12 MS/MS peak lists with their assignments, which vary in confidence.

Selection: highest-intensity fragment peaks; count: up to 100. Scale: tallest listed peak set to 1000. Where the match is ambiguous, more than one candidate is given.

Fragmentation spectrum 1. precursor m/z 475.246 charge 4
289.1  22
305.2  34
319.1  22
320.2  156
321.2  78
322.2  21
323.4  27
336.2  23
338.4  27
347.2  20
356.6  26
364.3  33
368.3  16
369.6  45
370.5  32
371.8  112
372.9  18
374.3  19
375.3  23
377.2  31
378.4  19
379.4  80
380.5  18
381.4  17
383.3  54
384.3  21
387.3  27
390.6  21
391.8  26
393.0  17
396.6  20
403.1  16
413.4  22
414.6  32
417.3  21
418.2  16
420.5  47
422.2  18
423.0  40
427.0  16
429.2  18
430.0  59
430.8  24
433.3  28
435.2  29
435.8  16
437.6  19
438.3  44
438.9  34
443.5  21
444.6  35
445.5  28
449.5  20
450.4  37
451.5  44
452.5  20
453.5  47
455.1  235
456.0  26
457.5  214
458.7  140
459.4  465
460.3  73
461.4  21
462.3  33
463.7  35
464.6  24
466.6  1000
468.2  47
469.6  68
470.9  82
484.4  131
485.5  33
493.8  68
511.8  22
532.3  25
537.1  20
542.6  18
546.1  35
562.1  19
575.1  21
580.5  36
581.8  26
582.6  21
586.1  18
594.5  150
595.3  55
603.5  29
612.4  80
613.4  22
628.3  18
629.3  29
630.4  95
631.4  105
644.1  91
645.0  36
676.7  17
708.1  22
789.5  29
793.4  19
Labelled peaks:
383.3: y3
484.4: y4
612.4: y5
433.3: b1
644.1: b8++
594.5: b7++ or y10-H2O++
470.9: prec-H2O++++
485.5: y4 iso1
613.4: y5 iso1
Likeliest peptide: (tmtpro)-QIM(ox)DHQNVQTHAR
Reliability: 65%
Other candidates: -

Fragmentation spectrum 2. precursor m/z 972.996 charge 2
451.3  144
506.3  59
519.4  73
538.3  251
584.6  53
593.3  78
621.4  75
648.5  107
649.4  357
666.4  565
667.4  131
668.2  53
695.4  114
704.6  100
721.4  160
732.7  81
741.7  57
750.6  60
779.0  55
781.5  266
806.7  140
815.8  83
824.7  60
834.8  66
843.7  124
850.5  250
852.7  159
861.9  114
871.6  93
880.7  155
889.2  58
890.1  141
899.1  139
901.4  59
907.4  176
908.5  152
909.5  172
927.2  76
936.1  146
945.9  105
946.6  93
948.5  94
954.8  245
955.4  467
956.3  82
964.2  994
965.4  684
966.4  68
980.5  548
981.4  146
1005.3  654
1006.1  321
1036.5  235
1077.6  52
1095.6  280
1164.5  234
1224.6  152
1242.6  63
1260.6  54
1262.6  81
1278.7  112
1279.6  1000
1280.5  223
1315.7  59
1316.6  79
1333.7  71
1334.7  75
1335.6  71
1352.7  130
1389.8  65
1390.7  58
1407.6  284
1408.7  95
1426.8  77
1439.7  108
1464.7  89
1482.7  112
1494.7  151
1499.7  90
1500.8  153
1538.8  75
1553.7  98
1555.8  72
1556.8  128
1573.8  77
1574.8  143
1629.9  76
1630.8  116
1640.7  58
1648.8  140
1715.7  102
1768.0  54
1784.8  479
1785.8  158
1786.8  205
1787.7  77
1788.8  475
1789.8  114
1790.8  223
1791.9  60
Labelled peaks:
451.3: y1
538.3: y2
666.4: y3
781.5: y4
909.5: y5
980.5: y6
1095.6: y7
1224.6: y8
1352.7: y9
1439.7: y10
1553.7: y11
506.3: b2
593.3: b3
721.4: b4
850.5: b5
1036.5: b7
1164.5: b8
1279.6: b9
1407.6: b10
1494.7: b11
648.5: y3-H2O
1077.6: y7-H2O
1334.7: y9-H2O
1262.6: b9-NH3
1389.8: b10-H2O
964.2: prec-H2O++
667.4: y3 iso1
981.4: y6 iso1
1280.5: b9 iso1
1408.7: b10 iso1
Likeliest peptide: (tmtpro)-SNSQEDAQDQSK(tmtpro)
Reliability: 99%
Other candidates: -
Protein's organism: Drosophila melanogaster

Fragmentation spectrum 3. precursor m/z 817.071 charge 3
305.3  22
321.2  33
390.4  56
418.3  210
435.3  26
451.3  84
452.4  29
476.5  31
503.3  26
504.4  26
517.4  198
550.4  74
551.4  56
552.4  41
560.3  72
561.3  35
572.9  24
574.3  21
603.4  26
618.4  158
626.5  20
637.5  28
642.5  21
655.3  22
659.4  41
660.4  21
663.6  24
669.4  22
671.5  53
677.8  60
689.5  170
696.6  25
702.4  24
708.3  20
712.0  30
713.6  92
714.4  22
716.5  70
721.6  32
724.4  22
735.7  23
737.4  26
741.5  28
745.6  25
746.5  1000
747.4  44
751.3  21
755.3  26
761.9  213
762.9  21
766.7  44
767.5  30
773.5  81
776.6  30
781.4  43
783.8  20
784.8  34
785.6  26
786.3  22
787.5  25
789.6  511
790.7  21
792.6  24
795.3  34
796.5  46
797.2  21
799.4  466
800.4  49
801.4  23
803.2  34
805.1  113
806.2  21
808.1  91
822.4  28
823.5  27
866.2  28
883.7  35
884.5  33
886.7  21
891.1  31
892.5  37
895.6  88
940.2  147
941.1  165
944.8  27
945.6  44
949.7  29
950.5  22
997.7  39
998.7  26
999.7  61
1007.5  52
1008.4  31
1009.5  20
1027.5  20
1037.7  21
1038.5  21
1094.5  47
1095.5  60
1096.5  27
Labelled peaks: -
Likeliest peptide: no confident match

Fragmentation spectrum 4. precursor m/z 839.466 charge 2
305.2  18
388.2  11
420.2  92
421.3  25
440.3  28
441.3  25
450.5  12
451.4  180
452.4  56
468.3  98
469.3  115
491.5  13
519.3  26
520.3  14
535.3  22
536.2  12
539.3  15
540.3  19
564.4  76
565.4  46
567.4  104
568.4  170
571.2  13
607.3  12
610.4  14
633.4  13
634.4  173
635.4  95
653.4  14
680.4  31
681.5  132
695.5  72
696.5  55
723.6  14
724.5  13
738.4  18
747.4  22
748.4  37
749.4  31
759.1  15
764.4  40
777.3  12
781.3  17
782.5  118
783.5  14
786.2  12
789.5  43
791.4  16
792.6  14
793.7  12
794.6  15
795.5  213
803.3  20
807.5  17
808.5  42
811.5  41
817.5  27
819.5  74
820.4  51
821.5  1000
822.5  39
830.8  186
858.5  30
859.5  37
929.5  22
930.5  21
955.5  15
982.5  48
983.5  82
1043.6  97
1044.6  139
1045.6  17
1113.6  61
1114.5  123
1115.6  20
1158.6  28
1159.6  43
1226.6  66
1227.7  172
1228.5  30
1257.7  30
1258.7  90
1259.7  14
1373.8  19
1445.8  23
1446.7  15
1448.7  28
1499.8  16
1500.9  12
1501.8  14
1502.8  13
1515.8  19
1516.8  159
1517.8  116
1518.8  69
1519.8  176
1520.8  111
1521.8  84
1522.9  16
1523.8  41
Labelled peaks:
451.4: y1
564.4: y2
695.5: y3
858.5: y4
929.5: y5
1043.6: y6
1158.6: y7
1257.7: y8
420.2: b1
519.3: b2
634.4: b3
748.4: b4
819.5: b5
982.5: b6
1113.6: b7
1226.6: b8
830.8: prec-NH3++
421.3: b1 iso1
452.4: y1 iso1
635.4: b3 iso1
Likeliest peptide: (tmtpro)-DVDNAYMIK(tmtpro) selected as M+1
Reliability: 90%
Other candidates: -

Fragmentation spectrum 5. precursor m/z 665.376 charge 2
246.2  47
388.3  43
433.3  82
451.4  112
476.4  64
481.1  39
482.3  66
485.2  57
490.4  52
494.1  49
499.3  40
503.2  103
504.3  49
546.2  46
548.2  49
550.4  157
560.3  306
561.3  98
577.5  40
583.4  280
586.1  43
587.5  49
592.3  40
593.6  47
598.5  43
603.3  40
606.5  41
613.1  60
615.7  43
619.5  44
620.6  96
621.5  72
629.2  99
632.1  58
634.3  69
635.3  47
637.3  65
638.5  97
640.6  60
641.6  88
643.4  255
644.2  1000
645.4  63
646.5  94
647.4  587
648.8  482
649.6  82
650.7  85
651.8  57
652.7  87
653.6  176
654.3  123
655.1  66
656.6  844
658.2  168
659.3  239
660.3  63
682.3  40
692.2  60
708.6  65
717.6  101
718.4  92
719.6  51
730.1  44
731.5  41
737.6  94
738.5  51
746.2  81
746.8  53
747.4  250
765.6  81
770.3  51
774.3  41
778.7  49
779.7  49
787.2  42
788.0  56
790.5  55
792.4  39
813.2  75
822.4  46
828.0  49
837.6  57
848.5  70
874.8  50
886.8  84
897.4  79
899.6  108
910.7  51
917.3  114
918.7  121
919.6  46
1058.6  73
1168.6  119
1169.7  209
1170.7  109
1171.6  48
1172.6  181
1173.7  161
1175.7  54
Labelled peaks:
482.3: y4
583.4: y5
897.4: y8
433.3: b1
747.4: b4
848.5: b5
1058.6: b7
476.4: a2
656.6: prec-H2O++
Likeliest peptide: (tmtpro)-QANETPLPR
Reliability: 35%
Other candidates: -

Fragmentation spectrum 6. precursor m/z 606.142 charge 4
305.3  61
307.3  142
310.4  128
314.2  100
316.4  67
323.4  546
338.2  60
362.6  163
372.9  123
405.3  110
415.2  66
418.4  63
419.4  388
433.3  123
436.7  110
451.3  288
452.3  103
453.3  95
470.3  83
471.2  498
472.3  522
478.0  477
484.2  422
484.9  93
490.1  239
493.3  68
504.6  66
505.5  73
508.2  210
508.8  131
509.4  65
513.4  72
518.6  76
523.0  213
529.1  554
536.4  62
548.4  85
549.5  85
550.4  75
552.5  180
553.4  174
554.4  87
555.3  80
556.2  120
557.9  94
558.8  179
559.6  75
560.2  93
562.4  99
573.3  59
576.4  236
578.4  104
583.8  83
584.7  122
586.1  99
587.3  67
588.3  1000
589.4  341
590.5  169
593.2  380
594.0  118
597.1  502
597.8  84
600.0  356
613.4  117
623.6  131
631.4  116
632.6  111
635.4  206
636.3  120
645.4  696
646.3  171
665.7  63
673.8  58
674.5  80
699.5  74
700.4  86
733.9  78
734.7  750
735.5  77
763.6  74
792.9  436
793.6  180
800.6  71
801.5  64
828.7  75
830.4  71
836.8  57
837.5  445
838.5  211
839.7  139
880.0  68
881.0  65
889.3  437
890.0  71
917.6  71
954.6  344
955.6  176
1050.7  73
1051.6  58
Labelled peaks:
451.3: y1
548.4: y2
645.4: y3
323.4: y3++
372.9: y4++
954.6: y6
478.0: y6++
792.9: y9++
529.1: y9+++
837.5: b6
734.7: b9++
889.3: b12++
415.2: b2-H2O
405.3: a2
433.3: b2 or y1-H2O
452.3: y1 iso1
646.3: y3 iso1
838.5: b6 iso1
955.6: y6 iso1
Likeliest peptide: (tmtpro)-GAPPPIPTK(tmtpro)PIVPPK(tmtpro)
Reliability: 95%
Other candidates: -
Protein's organism: Drosophila melanogaster

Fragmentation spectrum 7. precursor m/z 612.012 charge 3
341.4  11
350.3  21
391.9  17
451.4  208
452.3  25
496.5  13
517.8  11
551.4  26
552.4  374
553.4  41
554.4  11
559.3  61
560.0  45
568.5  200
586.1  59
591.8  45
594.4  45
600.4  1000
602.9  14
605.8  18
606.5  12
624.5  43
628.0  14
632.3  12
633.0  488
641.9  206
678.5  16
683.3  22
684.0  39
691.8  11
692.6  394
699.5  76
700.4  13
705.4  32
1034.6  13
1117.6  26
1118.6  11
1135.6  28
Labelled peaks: -
Likeliest peptide: unknown

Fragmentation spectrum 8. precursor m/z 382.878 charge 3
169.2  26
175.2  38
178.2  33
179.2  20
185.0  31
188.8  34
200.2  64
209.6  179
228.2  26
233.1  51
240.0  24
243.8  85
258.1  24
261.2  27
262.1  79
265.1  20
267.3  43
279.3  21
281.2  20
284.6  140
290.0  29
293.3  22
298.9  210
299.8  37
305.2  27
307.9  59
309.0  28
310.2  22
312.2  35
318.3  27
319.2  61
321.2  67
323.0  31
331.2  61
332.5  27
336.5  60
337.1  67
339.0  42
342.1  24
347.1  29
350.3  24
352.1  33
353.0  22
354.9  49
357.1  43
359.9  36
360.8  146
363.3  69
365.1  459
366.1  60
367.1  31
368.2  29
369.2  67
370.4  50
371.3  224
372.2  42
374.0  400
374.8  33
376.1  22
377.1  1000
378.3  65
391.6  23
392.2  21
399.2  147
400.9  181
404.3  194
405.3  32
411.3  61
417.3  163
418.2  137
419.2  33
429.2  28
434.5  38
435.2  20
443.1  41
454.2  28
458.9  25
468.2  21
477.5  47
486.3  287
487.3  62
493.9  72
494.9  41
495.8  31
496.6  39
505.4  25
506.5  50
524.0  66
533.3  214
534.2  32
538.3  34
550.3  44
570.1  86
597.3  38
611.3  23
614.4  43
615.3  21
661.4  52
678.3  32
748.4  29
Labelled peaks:
175.2: y1
262.1: y2
399.2: y3
486.3: y4
243.8: y4++
614.4: y5
404.3: b1
533.3: b2
661.4: b3
748.4: b4
298.9: y5-H2O++
505.4: a2
377.1: prec-H2O+++
405.3: b1 iso1
487.3: y4 iso1
534.2: b2 iso1
615.3: y5 iso1
Likeliest peptide: (tmtpro)-VEQSHSR
Reliability: 85%
Other candidates: -
Protein's organism: Drosophila melanogaster

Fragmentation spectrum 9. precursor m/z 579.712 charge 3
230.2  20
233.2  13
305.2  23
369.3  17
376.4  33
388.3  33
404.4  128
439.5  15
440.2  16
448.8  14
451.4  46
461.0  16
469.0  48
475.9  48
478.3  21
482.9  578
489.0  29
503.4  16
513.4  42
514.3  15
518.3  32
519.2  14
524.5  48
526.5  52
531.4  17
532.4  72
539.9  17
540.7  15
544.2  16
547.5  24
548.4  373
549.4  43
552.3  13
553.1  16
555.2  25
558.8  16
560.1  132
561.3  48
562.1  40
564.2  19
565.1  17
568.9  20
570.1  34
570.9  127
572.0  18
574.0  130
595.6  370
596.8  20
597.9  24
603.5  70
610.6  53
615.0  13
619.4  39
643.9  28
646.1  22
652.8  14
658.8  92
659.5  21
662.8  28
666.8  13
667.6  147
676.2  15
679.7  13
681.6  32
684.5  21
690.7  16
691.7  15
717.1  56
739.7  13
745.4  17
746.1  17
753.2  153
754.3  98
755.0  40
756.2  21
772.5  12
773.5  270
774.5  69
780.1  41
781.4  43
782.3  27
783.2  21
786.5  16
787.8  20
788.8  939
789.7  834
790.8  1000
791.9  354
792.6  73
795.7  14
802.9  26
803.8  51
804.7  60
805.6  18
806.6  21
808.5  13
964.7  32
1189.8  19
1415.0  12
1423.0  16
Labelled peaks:
451.4: y1
548.4: y2
773.5: y4
603.5: y5++
667.6: y6++
404.4: b1
532.4: b2
964.7: b3
482.9: b3++
595.6: b5++
643.9: b6++
376.4: a1
574.0: prec-H2O+++
549.4: y2 iso1
774.5: y4 iso1
Likeliest peptide: (tmtpro)-VQK(tmtpro)PQPK(tmtpro)
Reliability: 90%
Other candidates: -
Protein's organism: Drosophila melanogaster

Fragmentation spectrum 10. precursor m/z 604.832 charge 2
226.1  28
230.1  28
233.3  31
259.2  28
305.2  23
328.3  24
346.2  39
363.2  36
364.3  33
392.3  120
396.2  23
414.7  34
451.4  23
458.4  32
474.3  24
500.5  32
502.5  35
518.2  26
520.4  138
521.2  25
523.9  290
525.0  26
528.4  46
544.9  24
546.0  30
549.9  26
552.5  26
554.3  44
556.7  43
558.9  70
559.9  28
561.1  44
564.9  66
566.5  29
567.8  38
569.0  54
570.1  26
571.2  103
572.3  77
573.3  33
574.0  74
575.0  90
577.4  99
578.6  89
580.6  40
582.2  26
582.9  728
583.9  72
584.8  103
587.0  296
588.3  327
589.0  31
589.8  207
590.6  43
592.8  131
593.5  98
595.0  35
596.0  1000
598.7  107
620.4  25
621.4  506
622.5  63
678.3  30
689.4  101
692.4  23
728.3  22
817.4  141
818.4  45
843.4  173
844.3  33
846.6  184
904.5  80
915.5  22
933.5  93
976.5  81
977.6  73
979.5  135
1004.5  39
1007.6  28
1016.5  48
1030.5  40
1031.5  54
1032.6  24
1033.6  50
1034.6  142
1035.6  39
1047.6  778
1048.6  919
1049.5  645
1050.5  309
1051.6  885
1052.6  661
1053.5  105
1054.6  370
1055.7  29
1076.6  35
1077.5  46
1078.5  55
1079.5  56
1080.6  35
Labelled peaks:
363.2: y3
588.3: y5
689.4: y6
817.4: y7
392.3: b1
520.4: b2
621.4: b3
846.6: b5
933.5: b6
1034.6: b7
259.2: y2-NH3
346.2: y3-NH3
474.3: y4-NH3
915.5: b6-H2O
1016.5: b7-H2O
593.5: a3
596.0: prec-H2O++
622.5: b3 iso1
818.4: y7 iso1
1035.6: b7 iso1
Likeliest peptide: (tmtpro)-SQTPQSTR
Reliability: 85%
Other candidates: -

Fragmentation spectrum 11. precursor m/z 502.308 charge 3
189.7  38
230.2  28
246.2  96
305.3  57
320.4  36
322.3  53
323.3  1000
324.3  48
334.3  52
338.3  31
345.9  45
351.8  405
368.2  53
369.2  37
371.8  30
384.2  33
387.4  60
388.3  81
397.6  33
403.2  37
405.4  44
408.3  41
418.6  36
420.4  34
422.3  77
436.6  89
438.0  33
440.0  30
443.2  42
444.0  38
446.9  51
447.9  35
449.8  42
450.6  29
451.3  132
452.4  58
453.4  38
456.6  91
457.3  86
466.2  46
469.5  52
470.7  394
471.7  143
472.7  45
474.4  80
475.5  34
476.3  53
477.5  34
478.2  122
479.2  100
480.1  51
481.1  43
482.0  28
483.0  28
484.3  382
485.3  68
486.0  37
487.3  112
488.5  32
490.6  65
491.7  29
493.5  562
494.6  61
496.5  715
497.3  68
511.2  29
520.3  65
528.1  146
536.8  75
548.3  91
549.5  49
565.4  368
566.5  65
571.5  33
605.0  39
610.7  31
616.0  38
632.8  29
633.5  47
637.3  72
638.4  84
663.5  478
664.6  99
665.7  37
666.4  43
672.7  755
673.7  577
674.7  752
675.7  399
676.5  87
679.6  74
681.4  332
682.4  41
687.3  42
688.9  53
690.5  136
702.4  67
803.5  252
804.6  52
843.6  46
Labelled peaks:
451.3: y1
565.4: y2
702.4: y3
351.8: y3++
436.6: y5++
493.5: y6++
520.3: b2
633.5: b3
690.5: b4
803.5: b5
470.7: b6++
528.1: b7++
496.5: prec-H2O+++
566.5: y2 iso1
804.6: b5 iso1
Likeliest peptide: (tmtpro)-SQIGLHNK(tmtpro)
Reliability: 85%
Other candidates: -

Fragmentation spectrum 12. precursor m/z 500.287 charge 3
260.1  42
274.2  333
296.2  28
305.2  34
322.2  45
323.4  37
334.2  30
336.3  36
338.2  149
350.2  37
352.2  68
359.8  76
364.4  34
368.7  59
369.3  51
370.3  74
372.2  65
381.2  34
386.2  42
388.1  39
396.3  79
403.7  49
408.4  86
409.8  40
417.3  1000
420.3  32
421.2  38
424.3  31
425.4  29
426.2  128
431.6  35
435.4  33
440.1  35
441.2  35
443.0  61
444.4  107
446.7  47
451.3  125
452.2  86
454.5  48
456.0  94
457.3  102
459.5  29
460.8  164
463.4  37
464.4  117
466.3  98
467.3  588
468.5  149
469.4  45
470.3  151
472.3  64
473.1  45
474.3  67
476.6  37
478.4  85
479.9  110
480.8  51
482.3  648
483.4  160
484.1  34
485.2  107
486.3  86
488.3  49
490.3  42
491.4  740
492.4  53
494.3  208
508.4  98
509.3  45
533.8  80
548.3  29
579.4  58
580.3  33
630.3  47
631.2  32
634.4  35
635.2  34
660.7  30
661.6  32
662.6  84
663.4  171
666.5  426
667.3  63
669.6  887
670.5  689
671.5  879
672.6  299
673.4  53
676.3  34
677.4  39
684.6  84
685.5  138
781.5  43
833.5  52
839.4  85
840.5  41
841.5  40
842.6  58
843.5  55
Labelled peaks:
451.3: y1
508.4: y2
579.4: y3
666.5: y4
781.5: y5
456.0: y6++
833.5: b4
417.3: b4++
460.8: b5++
408.4: b4-H2O++
494.3: prec-H2O+++
509.3: y2 iso1
667.3: y4 iso1
Likeliest peptide: (tmtpro)-RQEDSAGK(tmtpro)
Reliability: 85%
Other candidates: -
Protein's organism: Drosophila melanogaster

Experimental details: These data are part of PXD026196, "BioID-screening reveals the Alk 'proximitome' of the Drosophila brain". Material from Drosophila melanogaster was analysed. Conditions of this sample: material: larval brain; extract: streptavidin pull-down of biotinylated proteins. The digesting enzyme was trypsin. Spectra from Orbitrap Fusion Lumos, fragmentation method CID. Fragment m/z values are accurate only to about 0.5.